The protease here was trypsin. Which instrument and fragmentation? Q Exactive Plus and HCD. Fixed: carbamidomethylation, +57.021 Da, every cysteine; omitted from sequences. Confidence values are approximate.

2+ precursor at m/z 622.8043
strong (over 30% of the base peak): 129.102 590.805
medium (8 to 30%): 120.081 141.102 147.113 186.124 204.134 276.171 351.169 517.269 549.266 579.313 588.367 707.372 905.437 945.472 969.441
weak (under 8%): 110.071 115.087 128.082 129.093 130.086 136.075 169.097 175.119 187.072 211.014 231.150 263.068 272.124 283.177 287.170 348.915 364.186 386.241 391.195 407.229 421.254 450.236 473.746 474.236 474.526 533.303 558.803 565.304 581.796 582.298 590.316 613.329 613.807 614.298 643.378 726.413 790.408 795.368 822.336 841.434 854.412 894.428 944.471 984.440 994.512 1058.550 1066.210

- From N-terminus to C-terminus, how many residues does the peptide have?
  11 amino acid residues.

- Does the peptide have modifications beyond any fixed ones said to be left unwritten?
  Yes. Mods: oxidation on M4 and oxidation on M9.

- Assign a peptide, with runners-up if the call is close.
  {"FKDM[Oxidation]GTVVM[Oxidation]GK": "99%"}

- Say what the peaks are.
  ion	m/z
y1	147.113
y2	204.134
y3	351.169
y4	450.236
y7	707.372
y8	854.412
y9	969.441
y10^2	549.266
b2	276.171
b3	391.195
b7	795.368
b8	894.428
y1-H2O	129.102
y1-NH3	130.086
y2-H2O	186.124
y3-CH4SO	287.170
y4-CH4SO	386.241
y7-CH4SO	643.378
y8-CH4SO	790.408
y9-CH4SO	905.437
y10-CH4SO^2	517.269
b4-CH4SO	474.236
prec-CH4SO^2	590.805
prec-H2O^2	613.807
prec-NH3^2	614.298
imm. F	120.081

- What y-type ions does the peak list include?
  y1, y2, y3, y4, y7, y8, y9 and y10.

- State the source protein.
  Tr-type G domain-containing protein (Mp_1g00820, A0AAF6AK27), residues 431 to 441 (other genes whose proteins hold it: 1).

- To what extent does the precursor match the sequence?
  The m/z calculates to 622.8043, so the error is 0.0 ppm.